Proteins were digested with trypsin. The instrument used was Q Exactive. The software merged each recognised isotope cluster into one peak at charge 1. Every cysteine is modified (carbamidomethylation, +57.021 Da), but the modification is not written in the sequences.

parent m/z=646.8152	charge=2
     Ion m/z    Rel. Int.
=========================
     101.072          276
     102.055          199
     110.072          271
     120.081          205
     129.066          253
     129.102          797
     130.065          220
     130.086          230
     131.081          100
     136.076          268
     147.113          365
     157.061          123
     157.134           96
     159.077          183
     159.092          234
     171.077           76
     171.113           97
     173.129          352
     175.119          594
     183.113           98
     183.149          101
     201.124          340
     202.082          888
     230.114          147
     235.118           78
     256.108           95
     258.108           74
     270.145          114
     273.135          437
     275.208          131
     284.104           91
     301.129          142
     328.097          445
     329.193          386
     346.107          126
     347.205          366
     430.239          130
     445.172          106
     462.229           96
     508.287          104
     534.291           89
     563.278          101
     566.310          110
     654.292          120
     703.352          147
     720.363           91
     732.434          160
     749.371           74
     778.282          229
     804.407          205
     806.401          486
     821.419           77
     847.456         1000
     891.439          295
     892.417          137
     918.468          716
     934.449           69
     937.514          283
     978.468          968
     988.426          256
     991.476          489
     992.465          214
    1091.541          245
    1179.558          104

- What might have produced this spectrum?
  {"SNISSTCLTPGR": "99%"}

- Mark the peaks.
  - 175.12: y1
- 202.08: b2
- 329.19: y3
- 430.24: y4
- 703.35: y6
- 804.41: y7
- 891.44: y8
- 978.47: y9
- 1091.54: y10